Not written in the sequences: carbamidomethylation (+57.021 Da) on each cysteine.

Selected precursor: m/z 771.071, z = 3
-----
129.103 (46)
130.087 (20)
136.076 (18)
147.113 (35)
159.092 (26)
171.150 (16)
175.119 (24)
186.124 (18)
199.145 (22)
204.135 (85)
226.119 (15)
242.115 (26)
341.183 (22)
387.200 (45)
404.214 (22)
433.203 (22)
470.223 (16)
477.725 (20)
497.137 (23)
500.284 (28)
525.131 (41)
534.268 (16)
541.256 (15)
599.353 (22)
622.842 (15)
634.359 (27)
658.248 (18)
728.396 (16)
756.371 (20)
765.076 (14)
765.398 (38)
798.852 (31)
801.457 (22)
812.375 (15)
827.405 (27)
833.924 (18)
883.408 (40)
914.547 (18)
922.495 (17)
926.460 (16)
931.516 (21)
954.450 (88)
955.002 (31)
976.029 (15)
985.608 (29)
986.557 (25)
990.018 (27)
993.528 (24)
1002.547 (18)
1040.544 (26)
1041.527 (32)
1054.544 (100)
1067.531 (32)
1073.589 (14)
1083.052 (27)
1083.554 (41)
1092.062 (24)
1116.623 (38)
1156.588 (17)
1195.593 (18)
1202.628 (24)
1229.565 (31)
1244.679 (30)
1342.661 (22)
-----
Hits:
1) [Gln->pyro-Glu]-QRQEWTAAIQMAIRLQAEGK: 99%
Calculated monoisotopic mass: 2310.1903 Da; Matched intensity: 52%; Organism: Homo sapiens; Precursor neutral mass: 2310.191 Da; Residues whose order the peaks leave open: Q1-T6, M11-A12, L15-Q16
Peak labels: [(1054.544, "b_18(2+)"), (954.450, "b_8"), (204.135, "y_2"), (129.103, "y_1-18"), (1083.554, "b_19(2+)+i"), (883.408, "b_7"), (1116.623, "y_10"), (765.398, "parent-17(3+)"), (147.113, "y_1"), (1067.531, "b_9"), (1244.679, "y_11"), (1083.052, "b_19(2+)"), (990.018, "b_17(2+)"), (159.092, "Imm-W"), (1092.062, "y_19-17(2+)"), (801.457, "y_7"), (433.203, "b_7-18(2+)"), (404.214, "y_4"), (477.725, "b_8(2+)"), (130.087, "y_1-17"), (1195.593, "b_10"), (914.547, "y_8"), (833.924, "b_14(2+)"), (186.124, "y_2-18"), (534.268, "b_9(2+)"), (622.842, "y_11(2+)"), (812.375, "b_6"), (765.076, "parent-18(3+)")]

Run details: The sample analysed here came from Homo sapiens. The proteins were cleaved with trypsin. The fragmentation method was HCD.